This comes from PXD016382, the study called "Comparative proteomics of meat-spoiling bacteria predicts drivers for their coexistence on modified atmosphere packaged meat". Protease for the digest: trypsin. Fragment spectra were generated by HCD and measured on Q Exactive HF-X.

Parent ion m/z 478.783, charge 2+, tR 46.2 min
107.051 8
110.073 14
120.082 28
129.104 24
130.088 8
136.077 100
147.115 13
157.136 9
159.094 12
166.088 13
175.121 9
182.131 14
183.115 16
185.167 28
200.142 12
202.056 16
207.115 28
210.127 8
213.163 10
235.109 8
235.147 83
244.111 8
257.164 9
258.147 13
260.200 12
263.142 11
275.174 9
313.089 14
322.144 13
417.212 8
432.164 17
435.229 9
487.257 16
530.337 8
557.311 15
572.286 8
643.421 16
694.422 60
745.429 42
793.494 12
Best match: YVGYTLLK [99%]
Chemical formula: C47H73N9O12
Theoretical neutral mass: 955.5379 Da
Intensity explained: 46%
Backbone bonds with an ion: 4 of 7
Annotated peaks:
y1-H2O	129.104
y1-NH3	130.088
Y immonium	136.077
y1	147.115
a2	235.147
y2	260.200
b2	263.142
internal-GYT	322.144
internal-GYTL	435.229
y6	694.422
y7	793.494